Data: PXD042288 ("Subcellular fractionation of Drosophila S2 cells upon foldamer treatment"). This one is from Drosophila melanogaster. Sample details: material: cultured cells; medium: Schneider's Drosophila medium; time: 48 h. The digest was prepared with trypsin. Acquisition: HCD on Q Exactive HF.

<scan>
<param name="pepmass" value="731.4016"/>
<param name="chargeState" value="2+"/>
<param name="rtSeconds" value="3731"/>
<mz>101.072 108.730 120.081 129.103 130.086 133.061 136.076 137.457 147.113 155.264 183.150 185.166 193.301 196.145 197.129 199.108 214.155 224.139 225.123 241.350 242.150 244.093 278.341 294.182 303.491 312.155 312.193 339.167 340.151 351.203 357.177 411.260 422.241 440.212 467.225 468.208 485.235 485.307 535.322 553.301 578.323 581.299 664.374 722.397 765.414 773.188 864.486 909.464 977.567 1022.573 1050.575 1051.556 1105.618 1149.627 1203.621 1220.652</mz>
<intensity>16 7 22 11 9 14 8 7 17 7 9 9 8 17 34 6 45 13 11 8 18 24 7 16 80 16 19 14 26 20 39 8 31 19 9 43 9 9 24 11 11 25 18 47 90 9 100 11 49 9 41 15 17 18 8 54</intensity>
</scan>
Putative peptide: QLDQLVTELAGFK
Assignment confidence: 99%
Elemental formula: C66H108N16O21
Calculated mass: 1460.7875 Da
Matched intensity: 67%
Bond coverage: 11 of 12
Source protein: Adenylosuccinate lyase (Adsl, Q95SP9)
Residues: 216-228
Species: Drosophila melanogaster
Order not fixed by the main ion series: Q1-L2
Fragment matches: 101.072 a1; 120.081 imm(F); 129.103 y1-H2O; 130.086 y1-NH3; 147.113 y1; 214.155 a2; 224.139 b2-H2O; 225.123 b2-NH3; 242.150 b2; 244.093 internal DQ; 294.182 y2; 339.167 b3-H2O; 340.151 b3-NH3; 351.203 y3; 357.177 b3; 422.241 y4; 467.225 b4-H2O; 468.208 b4-NH3; 485.235 b4; 535.322 y5; 581.299 b5-NH3; 664.374 y6; 722.397 parent-H2O++; 765.414 y7; 864.486 y8; 909.464 b8-H2O; 977.567 y9; 1105.618 y10; 1203.621 y11-NH3; 1220.652 y11